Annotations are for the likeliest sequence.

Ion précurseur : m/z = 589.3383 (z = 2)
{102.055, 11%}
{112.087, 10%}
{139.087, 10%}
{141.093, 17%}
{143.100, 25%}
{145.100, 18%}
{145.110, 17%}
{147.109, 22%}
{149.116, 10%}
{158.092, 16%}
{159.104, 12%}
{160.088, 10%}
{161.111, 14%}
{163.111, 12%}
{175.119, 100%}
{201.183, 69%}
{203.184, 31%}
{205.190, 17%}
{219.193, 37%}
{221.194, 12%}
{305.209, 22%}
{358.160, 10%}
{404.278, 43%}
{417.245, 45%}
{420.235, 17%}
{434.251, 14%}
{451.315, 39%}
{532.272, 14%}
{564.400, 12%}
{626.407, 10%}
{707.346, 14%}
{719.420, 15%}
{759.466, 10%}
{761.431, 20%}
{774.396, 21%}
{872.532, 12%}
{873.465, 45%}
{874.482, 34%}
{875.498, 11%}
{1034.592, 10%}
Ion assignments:
175.119 y1 +R
417.245 y3 +LE
532.272 y4 +D
774.396 y6 +IE
404.278 b1 +[iTRAQ8plex]-V
761.431 b4 +IED
158.092 y1-NH3
358.160 internal IED
102.055 E immonium
112.087 R-NH3 immonium
305.209 intact tag
Call: [iTRAQ8plex]-VIEDLER
Posterior probability: 0.95
PTMs: an iTRAQ 8-plex tag on the N-terminus
Calculated mass: 1176.6657 Da
Error: -3.1 ppm
Explained intensity: 35%
Bond coverage: 4 of 6
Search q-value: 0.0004
Protein match: Uncharacterized protein (MAE_45690, B0JUE3)
Taxon: Microcystis aeruginosa
Measured neutral mass: 1176.662 Da
Order not fixed by the main ion series: I2-E3, L5-E6

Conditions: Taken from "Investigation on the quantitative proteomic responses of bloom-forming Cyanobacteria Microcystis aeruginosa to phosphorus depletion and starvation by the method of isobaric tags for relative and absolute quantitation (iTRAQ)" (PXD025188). Organism: Microcystis aeruginosa. The sample: strain: FACHB-905; material: cells; medium: BG-11 with varied phosphorus; time: 7 days; mixed conditions: phosphorus 5.4 mg/L (2 replicates), 0.054 mg/L (3 replicates), 0 mg/L (3 replicates); fraction: SCX fraction 5. The peptides come from proteins digested with trypsin. Instrument used: Q Exactive HF. Fragmentation used: HCD.